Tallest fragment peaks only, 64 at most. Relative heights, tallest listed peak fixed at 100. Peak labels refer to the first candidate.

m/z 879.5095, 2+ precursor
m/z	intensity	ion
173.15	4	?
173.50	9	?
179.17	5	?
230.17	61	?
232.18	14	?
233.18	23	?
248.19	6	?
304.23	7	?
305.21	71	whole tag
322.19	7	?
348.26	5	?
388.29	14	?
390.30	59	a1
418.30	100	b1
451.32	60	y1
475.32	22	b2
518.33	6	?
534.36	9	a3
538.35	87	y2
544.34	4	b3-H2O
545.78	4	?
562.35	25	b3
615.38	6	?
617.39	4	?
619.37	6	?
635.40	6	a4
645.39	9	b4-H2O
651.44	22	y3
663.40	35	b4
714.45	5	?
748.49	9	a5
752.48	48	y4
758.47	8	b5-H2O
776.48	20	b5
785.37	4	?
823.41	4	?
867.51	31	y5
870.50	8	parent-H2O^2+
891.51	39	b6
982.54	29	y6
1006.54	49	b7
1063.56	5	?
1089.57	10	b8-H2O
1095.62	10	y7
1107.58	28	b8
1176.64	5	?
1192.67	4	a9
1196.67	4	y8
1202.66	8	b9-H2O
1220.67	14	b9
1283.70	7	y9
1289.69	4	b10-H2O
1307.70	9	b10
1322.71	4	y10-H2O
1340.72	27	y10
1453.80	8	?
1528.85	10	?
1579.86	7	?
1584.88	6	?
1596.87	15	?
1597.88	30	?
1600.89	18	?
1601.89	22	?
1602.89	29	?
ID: (tmtpro)-IGSTIDDTISK(tmtpro) [firm, 99%]
Error: -1.3 ppm
Share of listed intensity explained: 72%

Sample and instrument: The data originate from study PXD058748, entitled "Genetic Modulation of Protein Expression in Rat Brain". In terms of species, the sample is from Rattus norvegicus. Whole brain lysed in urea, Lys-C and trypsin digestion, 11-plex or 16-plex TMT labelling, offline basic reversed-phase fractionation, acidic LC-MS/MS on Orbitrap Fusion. Conditions of this sample: material: whole brain. Digestion protease: trypsin. Acquisition: HCD on Orbitrap Fusion.